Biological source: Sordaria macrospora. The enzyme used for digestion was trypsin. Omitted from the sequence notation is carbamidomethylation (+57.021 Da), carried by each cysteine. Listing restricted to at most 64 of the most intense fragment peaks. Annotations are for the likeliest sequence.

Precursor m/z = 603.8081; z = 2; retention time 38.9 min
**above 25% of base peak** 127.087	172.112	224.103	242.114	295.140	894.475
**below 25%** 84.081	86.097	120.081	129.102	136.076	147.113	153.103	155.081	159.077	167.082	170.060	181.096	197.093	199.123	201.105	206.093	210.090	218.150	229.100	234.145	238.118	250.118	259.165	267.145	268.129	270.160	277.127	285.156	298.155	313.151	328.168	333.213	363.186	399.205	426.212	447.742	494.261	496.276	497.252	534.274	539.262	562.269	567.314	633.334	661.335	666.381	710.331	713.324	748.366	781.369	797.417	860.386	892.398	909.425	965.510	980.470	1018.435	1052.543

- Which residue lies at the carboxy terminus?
  The residue is lysine (K).

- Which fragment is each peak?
  894.475 y8+, 224.103 b3-H2O+, 295.140 b4-H2O+, 127.087 a2+, 242.114 b3+, 155.081 b2+, 562.269 int. PMVAY, 1052.543 y10+, 447.742 y8++, 285.156 a4+, 567.314 y5+, 666.381 y6+, 399.205 int. APMV, 661.335 int. PMVAYV, 328.168 int. PMV, 797.417 y7+, 234.145 y2+, 496.276 y4+, 965.510 y9+, 129.102 y1-H2O+, 136.076 imm(Y), 313.151 b4+, 147.113 y1+, 229.100 int. PM, 333.213 y3+, 201.105 int. PM-CO, 84.081 imm(K-NH3), 159.077 int. SA

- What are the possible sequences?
  GPSAPMVAYVSK
Match confidence: fairly high, 90%